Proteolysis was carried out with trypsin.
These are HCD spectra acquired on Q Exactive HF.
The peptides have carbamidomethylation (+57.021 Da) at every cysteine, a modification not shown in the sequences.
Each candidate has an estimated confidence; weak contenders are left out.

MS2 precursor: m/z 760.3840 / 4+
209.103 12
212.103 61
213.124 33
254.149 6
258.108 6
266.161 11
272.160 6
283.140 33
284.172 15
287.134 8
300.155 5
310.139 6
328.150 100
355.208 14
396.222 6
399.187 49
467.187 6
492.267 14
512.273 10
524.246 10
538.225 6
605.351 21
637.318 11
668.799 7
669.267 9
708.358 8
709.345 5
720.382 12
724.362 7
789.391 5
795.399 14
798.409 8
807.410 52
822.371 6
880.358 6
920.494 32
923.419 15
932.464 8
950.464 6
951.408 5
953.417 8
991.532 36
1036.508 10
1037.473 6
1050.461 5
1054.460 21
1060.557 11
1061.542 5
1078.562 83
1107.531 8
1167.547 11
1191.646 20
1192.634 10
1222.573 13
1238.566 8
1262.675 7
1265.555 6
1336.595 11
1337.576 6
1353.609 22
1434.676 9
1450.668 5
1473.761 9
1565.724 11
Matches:
  (+42.01)-VADALTNAVAHVDDMPNALSALSDLHAHK (prob. 85%)
PTMs: acetylation on the N-terminus; Elemental formula: C130H208N38O44S; Calculated mass: 3037.4927 Da; Error: +4.7 ppm; Neutral mass: 3037.507 Da; Residues the ladder does not order: V1-A2, T6-D14, P16-N17, H28-K29
Assigned peaks: internal AH = 209.103, internal PN = 212.103, b2 = 213.124, internal ALS-18 = 254.149, internal ADA = 258.108, y2-18 = 266.161, internal ALS = 272.160, internal PNA = 283.140, y2 = 284.172, internal TNA = 287.134, a3 = 300.155, b3-18 = 310.139, b3 = 328.150, y3 = 355.208, internal PNAL = 396.222, b4 = 399.187, internal HVDD = 467.187, y4 = 492.267, b5 = 512.273, y5 = 605.351, b7-18 = 709.345, y6 = 720.382, y7 = 807.410, y8 = 920.494, y9 = 991.532, y10-18 = 1060.557, y10-17 = 1061.542, y10 = 1078.562, y11 = 1191.646, y12 = 1262.675, b14 = 1434.676, b15 = 1565.724